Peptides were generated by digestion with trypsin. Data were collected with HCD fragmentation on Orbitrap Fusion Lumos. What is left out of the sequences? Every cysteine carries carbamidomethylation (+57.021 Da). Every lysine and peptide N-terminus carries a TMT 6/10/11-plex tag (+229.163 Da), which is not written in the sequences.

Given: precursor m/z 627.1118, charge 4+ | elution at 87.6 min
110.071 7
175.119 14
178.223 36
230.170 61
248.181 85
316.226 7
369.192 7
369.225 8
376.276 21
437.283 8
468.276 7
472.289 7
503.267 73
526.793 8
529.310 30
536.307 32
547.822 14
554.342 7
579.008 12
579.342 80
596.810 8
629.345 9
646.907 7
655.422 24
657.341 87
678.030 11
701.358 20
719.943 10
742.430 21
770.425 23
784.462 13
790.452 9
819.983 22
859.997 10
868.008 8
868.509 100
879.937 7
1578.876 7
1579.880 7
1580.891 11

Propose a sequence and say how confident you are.
#1 ASDPGLPAEEPKEKPPR, probability 99%

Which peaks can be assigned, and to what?
175.119 [y1 +R], 369.225 [y3 +PP], 655.422 [y7(2+)], 437.283 [y7(3+)], 719.943 [y8(2+) +E], 784.462 [y9(2+) +E], 819.983 [y10(2+) +A], 868.509 [y11(2+) +P], 579.342 [y11(3+)], 503.267 [b3 +ASD], 657.341 [b5 +PG], 770.425 [b6 +L], 646.907 [y7-NH3(2+)], 859.997 [y11-NH3(2+)], 629.345 [a5], 742.430 [a6], 230.170 [tag ion]

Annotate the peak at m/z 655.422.
m/z 655.422 is assigned as y7(2+), that is, the last 7 residues (PKEKPPR), charge 2+.

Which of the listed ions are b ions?
b3, b5 and b6.

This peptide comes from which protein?
Multifunctional protein CAD (Cad, B2RQC6), residues 1858 to 1874.

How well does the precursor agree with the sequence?
Computed m/z 627.1125, giving -1.0 ppm error.